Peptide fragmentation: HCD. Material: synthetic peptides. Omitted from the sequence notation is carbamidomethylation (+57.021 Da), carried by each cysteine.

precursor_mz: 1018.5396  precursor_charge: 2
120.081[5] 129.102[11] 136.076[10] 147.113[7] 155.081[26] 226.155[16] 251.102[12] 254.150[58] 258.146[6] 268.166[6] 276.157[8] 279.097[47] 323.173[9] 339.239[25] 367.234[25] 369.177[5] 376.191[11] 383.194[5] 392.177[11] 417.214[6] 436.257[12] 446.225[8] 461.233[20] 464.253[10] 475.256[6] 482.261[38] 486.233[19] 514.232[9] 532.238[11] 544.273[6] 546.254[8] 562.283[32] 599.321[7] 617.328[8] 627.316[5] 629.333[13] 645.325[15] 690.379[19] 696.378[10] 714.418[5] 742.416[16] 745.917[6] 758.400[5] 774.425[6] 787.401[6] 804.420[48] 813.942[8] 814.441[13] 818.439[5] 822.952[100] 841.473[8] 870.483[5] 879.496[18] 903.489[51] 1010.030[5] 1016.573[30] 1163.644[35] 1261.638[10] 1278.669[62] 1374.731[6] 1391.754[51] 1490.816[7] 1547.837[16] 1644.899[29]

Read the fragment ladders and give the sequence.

In neutral form, the 2+ precursor at m/z 1018.5396 has a mass of 2035.065 Da.

y ladder, read from the C-terminal end, beginning with water plus a proton (19.018):
y1 147.113: +128.095 = K
y2 276.157: +129.044 = E
y4 461.233: +185.076 = a mass that would fit A + N, or G + Q
y5 562.283: +101.050 = T
y6 690.379: +128.096 = K
y7 804.420: +114.041 = N
y8 903.489: +99.069 = V
y9 1016.573: +113.084 = L/I
y10 1163.644: +147.071 = F
y11 1278.669: +115.025 = D
y12 1391.754: +113.085 = L/I
y13 1490.816: +99.062 = V
y14 1547.837: +57.021 = G
y15 1644.899: +97.062 = P
Gap from the last y ion to MH+: 391.17 = a gap (residues unknown)

Reading from the N-terminal end, the b series starts at a proton (1.007):
b2 279.097: +278.090 = a mass that would fit D + Y, or F + M, or M + M(+15.99)
b3 392.177: +113.080 = L/I
b5 546.254: +154.077 = a mass that would fit G + P
b6 645.325: +99.071 = V
b7 758.400: +113.075 = L/I

Result: <278.090>LPGVLDFLVNKT<185.076>EK, incomplete where a mass is shown. Any L could be I.

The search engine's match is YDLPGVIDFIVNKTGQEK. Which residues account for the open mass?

278.090 Da is YD, whose residues add up to 278.090.
185.076 Da is GQ, whose residues add up to 185.080.
The whole peptide comes to 2035.063 Da, against 2035.065 measured.

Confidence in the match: 0.99
Peak assignments: 147.113 -> y1, 276.157 -> y2, 461.233 -> y4, 562.283 -> y5, 690.379 -> y6, 804.420 -> y7, 903.489 -> y8, 1016.573 -> y9, 1163.644 -> y10, 1278.669 -> y11, 1391.754 -> y12, 696.378 -> y12^2+, 1490.816 -> y13, 745.917 -> y13^2+, 1547.837 -> y14, 774.425 -> y14^2+, 1644.899 -> y15, 822.952 -> y15^2+, 879.496 -> y16^2+, 279.097 -> b2, 392.177 -> b3, 546.254 -> b5, 645.325 -> b6, 758.400 -> b7, 129.102 -> y1-H2O, 258.146 -> y2-H2O, 544.273 -> y5-H2O, 787.401 -> y7-NH3, 1261.638 -> y11-NH3, 1374.731 -> y12-NH3, 813.942 -> y15-H2O^2+, 814.441 -> y15-NH3^2+, 870.483 -> y16-H2O^2+, 627.316 -> b6-H2O, 251.102 -> a2, 617.328 -> a6, 1010.030 -> p-NH3^2+, 155.081 -> PG internal, 254.150 -> PGV internal, 268.166 -> LPG internal, 367.234 -> LPGV internal, 383.194 -> DLPG internal, 475.256 -> VIDF internal, 482.261 -> PGVID internal, 629.333 -> PGVIDF internal, 120.081 -> imm. F, 136.076 -> imm. Y